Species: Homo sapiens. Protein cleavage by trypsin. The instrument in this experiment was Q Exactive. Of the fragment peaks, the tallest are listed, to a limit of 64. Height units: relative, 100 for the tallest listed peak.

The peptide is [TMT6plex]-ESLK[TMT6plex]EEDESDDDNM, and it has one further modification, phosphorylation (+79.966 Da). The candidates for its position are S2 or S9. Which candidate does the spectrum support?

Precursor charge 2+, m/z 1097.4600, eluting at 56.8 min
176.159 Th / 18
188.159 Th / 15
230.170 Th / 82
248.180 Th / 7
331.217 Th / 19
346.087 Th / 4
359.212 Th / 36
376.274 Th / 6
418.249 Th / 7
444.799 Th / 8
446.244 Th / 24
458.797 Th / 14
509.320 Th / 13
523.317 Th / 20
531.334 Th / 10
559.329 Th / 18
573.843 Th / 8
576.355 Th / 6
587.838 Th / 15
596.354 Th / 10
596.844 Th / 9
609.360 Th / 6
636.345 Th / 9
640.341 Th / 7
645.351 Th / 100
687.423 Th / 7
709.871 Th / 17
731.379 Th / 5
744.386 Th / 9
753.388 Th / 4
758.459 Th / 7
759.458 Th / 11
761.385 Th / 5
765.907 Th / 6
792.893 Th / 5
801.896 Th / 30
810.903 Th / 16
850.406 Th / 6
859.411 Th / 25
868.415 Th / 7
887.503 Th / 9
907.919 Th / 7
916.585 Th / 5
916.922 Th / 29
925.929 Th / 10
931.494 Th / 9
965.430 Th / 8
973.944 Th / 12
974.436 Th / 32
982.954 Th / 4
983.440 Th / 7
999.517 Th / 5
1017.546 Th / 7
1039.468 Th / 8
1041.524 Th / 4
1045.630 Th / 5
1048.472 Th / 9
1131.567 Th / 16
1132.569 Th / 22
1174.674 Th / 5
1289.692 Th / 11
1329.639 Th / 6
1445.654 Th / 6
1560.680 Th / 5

Result: site S9, [TMT6plex]-ESLK[TMT6plex]EEDES[Phospho]DDDNM. The evidence from b(2) at 446.244, b(3) at 559.329 and b(7)^2 at 645.351 fits S9 and not S2.

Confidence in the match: very strong, 99%
Assignments:
359.212: b(1)
446.244: b(2)
559.329: b(3)
916.585: b(4)
1045.630: b(5)
1174.674: b(6)
1289.692: b(7)
645.351: b(7)^2
709.871: b(8)^2
636.345: b(7)-H2O^2
744.386: b(9)-H3PO4^2
801.896: b(10)-H3PO4^2
859.411: b(11)-H3PO4^2
916.922: b(12)-H3PO4^2
973.944: b(13)-H3PO4^2
331.217: a(1)
418.249: a(2)
531.334: a(3)
1048.472: p-H3PO4^2
346.087: internal DDD
687.423: internal SLK[TMT6plex]E
731.379: internal K[TMT6plex]EED
230.170: intact tag